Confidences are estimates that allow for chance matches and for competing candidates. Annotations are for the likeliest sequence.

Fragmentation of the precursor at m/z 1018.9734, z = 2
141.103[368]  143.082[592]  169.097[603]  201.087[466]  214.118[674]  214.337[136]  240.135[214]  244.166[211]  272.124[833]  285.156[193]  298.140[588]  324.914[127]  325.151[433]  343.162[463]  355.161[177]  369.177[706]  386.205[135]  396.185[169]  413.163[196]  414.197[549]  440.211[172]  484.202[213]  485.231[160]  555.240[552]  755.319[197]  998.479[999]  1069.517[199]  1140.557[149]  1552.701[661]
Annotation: 244.166 (y2 +PK), 998.479 (y10), 1069.517 (y11 +A), 1140.557 (y12 +A), 1552.701 (y16), 143.082 (b2 +AA), 214.118 (b3 +A), 343.162 (b4 +E), 414.197 (b5 +A), 485.231 (b6 +A), 325.151 (b4-H2O), 396.185 (b5-H2O), 386.205 (a5), 141.103 (internal AP-CO), 169.097 (internal AP), 201.087 (internal AE), 240.135 (internal AAP), 272.124 (internal AAE), 298.140 (internal PAE), 355.161 (internal DAAP), 369.177 (internal EAAP), 413.163 (internal PAED), 484.202 (internal PAEDA), 555.240 (internal PAEDAA)
Leading candidate: AAAEAAPAEDAAPAADEAEAPK
Chance of being right: 90%
Runners-up: none
Error: -0.6 ppm; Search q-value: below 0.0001

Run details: The sample was prepared from Microbacterium sp. LEw-1055. Sample details: strain: Viu22. Enzyme: trypsin. For these measurements the instrument was Q Exactive HF.